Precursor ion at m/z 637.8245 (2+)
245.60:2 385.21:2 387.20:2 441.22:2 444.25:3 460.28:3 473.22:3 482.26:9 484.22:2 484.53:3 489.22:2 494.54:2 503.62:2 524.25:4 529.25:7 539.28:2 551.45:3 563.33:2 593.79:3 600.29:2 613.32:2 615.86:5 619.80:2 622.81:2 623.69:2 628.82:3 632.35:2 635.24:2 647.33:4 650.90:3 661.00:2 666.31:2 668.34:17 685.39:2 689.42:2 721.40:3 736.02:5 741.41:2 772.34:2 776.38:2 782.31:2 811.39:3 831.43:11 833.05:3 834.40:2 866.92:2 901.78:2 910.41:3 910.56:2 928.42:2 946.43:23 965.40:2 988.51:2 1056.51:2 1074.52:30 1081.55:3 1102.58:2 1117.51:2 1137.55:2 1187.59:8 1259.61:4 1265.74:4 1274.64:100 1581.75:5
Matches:
1. SLKDYWSTFK [99%]
PTMs: none | Molecular formula: C61H87N13O17 | Monoisotopic mass: 1273.6343 Da | From protein: Apolipoprotein C-III (APOC3, P27917) | Position in protein: 69-78 | Protein's organism: Sus scrofa | Stretches of unproven order: S7-K10
Assigned peaks: b4 (444.25), y4 (482.26), y8-NH3 2+ (529.25), parent-H2O 2+ (628.82), y5 (668.34), b6-NH3 (776.38), y7-H2O (928.42), y7 (946.43), y8-H2O (1056.51), y8 (1074.52), y9 (1187.59), parent (1274.64)

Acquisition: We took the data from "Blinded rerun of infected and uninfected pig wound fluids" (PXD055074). Sampled organism(s): Sus scrofa domesticus. The sample: material: wound fluid from dressing; time: 24 hours post infection (day 1); extract: endogenous peptides (30 kDa filtrate). Proteins were proteolysed with trypsin. Instrument | timsTOF HT.